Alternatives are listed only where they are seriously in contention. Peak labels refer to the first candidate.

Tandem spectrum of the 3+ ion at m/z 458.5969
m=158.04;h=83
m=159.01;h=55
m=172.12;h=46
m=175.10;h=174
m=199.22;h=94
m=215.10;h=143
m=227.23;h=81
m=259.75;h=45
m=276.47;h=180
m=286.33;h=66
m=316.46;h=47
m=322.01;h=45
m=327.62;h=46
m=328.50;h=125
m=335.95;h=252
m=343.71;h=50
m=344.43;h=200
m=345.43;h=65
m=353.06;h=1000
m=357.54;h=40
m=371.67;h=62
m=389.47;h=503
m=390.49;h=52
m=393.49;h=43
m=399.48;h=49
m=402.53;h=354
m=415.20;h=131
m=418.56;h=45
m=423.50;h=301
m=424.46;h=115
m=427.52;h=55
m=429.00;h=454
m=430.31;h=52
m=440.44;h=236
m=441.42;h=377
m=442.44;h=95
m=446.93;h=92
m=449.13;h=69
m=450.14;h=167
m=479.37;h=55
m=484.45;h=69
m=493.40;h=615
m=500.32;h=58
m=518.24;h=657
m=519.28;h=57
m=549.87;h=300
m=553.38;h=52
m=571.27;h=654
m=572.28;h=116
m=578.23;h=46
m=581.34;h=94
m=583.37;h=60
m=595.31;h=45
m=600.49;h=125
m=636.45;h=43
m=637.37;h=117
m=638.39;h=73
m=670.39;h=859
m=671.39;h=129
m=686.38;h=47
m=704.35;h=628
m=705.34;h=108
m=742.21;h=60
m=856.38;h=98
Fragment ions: 175.10 (y1 +R), 518.24 (y4 +ELT), 259.75 (y4^2), 704.35 (y5 +W), 353.06 (y5^2), 402.53 (y6^2 +V), 571.27 (b5), 286.33 (b5^2), 670.39 (b6 +V), 335.95 (b6^2), 856.38 (b7 +W), 429.00 (b7^2), 493.40 (b8^2 +E), 549.87 (b9^2 +L), 600.49 (b10^2 +T), 158.04 (y1-17), 500.32 (y4-18), 686.38 (y5-18), 519.28 (y4+i), 572.28 (b5+i), 671.39 (b6+i), 705.34 (y5+i)
Possible sequences: {"DKTLIVWELTR": "firm"}
Modified residues: none | Chemical formula: C63H104N16O18 | Calculated monoisotopic mass: 1372.7715 Da | Mass error: -1.9 ppm | Intensity explained: 61% | Bonds covered: 6 of 10 | Source protein: Small ribosomal subunit protein RACK1 (BEMITA_LOCUS9236, A0A9P0AFK3) | Protein positions: 39-49 | Protein's organism: Bemisia tabaci

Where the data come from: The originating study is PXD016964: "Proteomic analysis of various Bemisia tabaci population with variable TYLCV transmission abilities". Sampled organism(s): Bemisia tabaci. Recorded for this sample: material: whole adult insects; medium: cotton seedlings. The enzyme used for digestion was trypsin. Mass spectrometer: LTQ Orbitrap Velos. Fragment m/z values are accurate only to about 0.5.